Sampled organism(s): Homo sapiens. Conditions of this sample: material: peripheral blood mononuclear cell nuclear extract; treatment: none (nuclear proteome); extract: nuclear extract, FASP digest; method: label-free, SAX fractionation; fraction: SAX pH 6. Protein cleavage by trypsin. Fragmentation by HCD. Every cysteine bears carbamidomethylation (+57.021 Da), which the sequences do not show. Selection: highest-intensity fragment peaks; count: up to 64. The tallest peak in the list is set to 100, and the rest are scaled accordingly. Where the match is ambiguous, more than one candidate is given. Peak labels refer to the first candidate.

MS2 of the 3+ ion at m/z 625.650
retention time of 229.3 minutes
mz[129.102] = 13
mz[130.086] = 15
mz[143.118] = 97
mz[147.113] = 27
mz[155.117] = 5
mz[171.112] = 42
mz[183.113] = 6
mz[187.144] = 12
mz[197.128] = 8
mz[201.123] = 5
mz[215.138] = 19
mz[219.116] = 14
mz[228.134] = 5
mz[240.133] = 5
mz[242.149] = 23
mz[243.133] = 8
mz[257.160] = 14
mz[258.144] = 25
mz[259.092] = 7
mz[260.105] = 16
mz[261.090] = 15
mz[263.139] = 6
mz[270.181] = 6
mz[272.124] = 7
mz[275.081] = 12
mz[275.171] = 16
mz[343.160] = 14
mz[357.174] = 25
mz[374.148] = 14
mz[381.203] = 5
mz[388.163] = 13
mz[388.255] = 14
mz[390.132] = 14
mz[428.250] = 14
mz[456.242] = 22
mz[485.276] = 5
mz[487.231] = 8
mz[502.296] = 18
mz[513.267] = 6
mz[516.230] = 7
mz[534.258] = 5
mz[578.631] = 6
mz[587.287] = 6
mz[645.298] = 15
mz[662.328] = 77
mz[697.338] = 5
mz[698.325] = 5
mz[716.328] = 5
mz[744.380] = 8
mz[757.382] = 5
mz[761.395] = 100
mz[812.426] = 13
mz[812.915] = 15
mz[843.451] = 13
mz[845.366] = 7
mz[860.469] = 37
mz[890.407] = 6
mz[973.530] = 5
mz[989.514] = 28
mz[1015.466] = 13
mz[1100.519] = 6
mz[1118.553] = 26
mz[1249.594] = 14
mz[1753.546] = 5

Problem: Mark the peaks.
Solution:
mz,ion
147.113,y1 +K
275.171,y2 +Q
388.255,y3 +I
502.296,y4 +N
662.328,y5 +C
761.395,y6 +V
381.203,y6 2+
860.469,y7 +V
989.514,y8 +E
1118.553,y9 +E
1249.594,y10 +M
171.112,b2 +GI
242.149,b3 +A
357.174,b4 +D
456.242,b5 +V
513.267,b6 +G
757.382,b8 +LM
1015.466,b10 +EE
129.102,y1-H2O
130.086,y1-NH3
257.160,y2-H2O
258.144,y2-NH3
485.276,y4-NH3
645.298,y5-NH3
744.380,y6-NH3
843.451,y7-NH3
143.118,a2
428.250,a5
228.134,int NI
259.092,int EE
260.105,int VC
261.090,int ME
270.181,int VGL
272.124,int DVG
275.081,int CN
343.160,int ADVG
374.148,int VCN
388.163,int CNI
390.132,int MEE
487.231,int VCNI

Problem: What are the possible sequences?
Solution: GIADVGLMEEVVCNIQK
Probability correct: 0.99
Lower-ranked matches: none found

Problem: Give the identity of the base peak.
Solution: Peak at m/z 761.395, assigned y6: the last 6 residues (VCNIQK), charge 1+.

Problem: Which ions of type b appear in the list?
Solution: b2, b3, b4, b5, b6, b8 and b10.

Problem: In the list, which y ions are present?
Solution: y1, y2, y3, y4, y5, y6, y7, y8, y9 and y10.

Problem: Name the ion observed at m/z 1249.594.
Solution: The peak at m/z 1249.594 is y10: the last 10 residues (MEEVVCNIQK), charge 1+.